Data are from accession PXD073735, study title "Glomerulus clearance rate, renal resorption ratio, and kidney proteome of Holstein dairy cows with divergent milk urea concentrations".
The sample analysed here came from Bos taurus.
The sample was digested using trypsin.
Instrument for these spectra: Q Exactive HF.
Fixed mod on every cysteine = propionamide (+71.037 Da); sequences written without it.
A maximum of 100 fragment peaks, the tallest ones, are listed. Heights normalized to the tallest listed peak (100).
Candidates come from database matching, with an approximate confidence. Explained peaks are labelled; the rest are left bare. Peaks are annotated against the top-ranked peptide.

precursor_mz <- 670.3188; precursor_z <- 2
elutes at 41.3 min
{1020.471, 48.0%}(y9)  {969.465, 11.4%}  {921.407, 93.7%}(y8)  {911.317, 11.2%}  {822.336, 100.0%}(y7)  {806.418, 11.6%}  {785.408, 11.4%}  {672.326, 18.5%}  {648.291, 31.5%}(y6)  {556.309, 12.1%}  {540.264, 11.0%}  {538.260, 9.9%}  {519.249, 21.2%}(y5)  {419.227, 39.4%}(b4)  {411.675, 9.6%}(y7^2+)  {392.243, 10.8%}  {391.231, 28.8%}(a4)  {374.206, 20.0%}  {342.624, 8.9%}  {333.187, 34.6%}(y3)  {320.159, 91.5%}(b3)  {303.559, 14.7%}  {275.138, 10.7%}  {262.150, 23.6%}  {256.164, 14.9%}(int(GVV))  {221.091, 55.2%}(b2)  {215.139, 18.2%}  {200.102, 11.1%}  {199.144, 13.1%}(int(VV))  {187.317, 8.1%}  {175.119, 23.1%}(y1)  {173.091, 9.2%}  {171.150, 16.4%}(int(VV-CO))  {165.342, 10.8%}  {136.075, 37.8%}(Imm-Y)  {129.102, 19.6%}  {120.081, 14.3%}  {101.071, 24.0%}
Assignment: YGVVVCEADTGR (high)
Molecular formula: C56H90N16O20S; Monoisotopic mass: 1338.6238 Da; Precursor mass error: -0.6 ppm; Share of listed intensity explained: 69%; Backbone bonds with an ion: 8 of 11; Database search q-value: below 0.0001; Source protein: Mannose-1-phosphate guanylyltransferase catalytic subunit beta (GMPPB, Q2YDJ9); Protein positions: 144-155; Organism: Bos taurus